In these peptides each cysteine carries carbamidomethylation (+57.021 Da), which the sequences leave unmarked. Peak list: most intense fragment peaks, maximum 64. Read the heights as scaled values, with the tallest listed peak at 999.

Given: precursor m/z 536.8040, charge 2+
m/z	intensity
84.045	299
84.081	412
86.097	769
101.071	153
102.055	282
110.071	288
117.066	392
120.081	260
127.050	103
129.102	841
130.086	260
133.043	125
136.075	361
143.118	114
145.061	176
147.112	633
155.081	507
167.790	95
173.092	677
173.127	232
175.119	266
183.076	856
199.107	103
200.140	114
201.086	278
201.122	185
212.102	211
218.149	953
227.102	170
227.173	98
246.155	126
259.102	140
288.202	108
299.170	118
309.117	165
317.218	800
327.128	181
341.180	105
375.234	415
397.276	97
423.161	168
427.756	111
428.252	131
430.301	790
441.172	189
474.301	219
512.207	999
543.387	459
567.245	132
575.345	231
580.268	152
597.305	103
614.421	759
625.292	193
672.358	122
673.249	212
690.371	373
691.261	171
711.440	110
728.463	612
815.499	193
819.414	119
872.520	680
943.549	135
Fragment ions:
147.112 → y1 +K
218.149 → y2 +A
317.218 → y3 +V
430.301 → y4 +I
543.387 → y5 +L
614.421 → y6 +A
728.463 → y7 +N
815.499 → y8 +S
872.520 → y9 +G
943.549 → y10 +A
201.086 → b2 +EA
129.102 → y1-H2O
130.086 → y1-NH3
200.140 → y2-H2O
201.122 → y2-NH3
711.440 → y7-NH3
427.756 → y9-H2O^2+
428.252 → y9-NH3^2+
183.076 → b2-H2O
327.128 → b4-H2O
441.172 → b5-H2O
512.207 → b6-H2O
625.292 → b7-H2O
102.055 → a1
173.092 → a2
117.066 → int. GS-CO
127.050 → int. GS-H2O
145.061 → int. GS
227.173 → int. LI
259.102 → int. GSN
299.170 → int. NAL
397.276 → int. ALIV
84.045 → imm(E-H2O)
84.081 → imm(K-NH3)
86.097 → imm(L/I)
Call: EAGSNALIVAK, 0.99
Calculated monoisotopic mass: 1071.5924 Da | Error: +1.0 ppm | Precursor neutral mass: 1071.593 Da | Residues the ladder does not order: none

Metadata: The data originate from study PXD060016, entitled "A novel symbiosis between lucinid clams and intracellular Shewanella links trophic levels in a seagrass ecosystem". Conditions of this sample: organism: Loripes orbiculatus with symbionts (Candidatus Thiodiazotropha taylori, Shewanella sp.); material: gill tissue; setting: intertidal seagrass sediment. Protein digestion was performed with trypsin. Spectra were acquired by HCD fragmentation; the instrument was Q Exactive HF.